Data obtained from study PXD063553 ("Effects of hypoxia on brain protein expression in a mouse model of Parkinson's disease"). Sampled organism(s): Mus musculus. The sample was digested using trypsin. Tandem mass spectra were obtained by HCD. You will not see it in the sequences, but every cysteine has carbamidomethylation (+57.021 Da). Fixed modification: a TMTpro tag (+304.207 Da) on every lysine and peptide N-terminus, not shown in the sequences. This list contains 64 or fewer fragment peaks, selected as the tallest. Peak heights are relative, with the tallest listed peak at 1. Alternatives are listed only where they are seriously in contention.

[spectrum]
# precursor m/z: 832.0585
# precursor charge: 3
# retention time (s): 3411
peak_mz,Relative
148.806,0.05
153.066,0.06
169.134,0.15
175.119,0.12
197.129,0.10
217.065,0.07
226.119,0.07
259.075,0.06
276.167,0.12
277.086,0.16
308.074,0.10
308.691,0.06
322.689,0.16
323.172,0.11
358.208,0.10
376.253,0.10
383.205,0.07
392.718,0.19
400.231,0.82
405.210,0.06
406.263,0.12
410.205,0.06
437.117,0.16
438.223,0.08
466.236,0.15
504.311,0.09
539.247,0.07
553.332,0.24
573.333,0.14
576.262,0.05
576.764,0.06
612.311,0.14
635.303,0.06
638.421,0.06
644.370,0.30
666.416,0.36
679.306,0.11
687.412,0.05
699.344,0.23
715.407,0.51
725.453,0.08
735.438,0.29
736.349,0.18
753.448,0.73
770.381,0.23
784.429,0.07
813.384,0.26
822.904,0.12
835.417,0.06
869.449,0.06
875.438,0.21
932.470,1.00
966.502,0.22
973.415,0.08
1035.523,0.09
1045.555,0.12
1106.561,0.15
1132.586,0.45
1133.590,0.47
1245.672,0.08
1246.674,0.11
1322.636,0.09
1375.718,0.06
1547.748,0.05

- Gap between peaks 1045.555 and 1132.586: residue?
  Here the gap is 87.031, a match for serine (S) with its residue mass of 87.032.

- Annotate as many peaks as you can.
  y8 (932.47), b5-98 (715.41), y10+i (1133.59), y10 (1132.59), b4-98 (644.37), b5 (813.38), b6-98 (875.44), y6 (736.35), internal CM[+15.9949]E (437.12), b3-98 (573.33), y2 (276.17), y1 (175.12), y9 (1045.56), y11+i (1246.67), b1 (376.25), b2 (504.31), b6 (973.42), y11 (1245.67), y5 (635.30), y7 (835.42), y3 (405.21)

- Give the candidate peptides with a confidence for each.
  AQS[+79.9663]AACM[+15.9949]EISLPVTTEETR (prob. 0.99)

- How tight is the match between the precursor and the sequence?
  Expected m/z 832.0557; deviation +3.4 ppm.

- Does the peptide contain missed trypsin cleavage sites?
  No, none.

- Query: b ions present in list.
  b1, b2, b5 and b6.